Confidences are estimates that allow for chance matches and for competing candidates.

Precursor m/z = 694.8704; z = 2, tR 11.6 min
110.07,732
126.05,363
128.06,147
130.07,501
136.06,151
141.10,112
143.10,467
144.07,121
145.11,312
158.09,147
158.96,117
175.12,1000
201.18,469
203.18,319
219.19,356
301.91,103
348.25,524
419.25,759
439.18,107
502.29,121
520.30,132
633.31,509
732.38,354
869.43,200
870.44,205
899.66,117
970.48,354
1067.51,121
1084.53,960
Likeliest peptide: (itraq8)-NTHVGC(cam)AAVR
Probability: 99%
Runners-up: nothing close
Calculated mass: 1387.7297 Da; Explained intensity: 46%; Precursor neutral mass: 1387.726 Da; Order taken from the database: G5-V9
Annotation:
110.07,732 immonium H
126.05,363 unknown
128.06,147 unknown
130.07,501 unknown
136.06,151 unknown
141.10,112 unknown
143.10,467 unknown
144.07,121 unknown
145.11,312 unknown
158.09,147 y1-17
158.96,117 unknown
175.12,1000 y1
201.18,469 unknown
203.18,319 unknown
219.19,356 unknown
301.91,103 unknown
348.25,524 unknown
419.25,759 b1
439.18,107 unknown
502.29,121 b2-18
520.30,132 b2
633.31,509 y6
732.38,354 y7
869.43,200 y8
870.44,205 y8 isotope
899.66,117 unknown
970.48,354 y9
1067.51,121 unknown
1084.53,960 unknown

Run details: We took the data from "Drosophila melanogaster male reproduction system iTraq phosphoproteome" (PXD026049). Material from Drosophila melanogaster was analysed. Conditions of this sample: material: male reproductive system (testis, accessory gland, ejaculatory duct, ejaculatory bulb); extract: TiO2 phosphopeptide enrichment; mixed conditions: Wolbachia wMel-infected and uninfected males, 3 replicates each. Cleaved with trypsin. How were the spectra acquired? On Q Exactive HF, using HCD.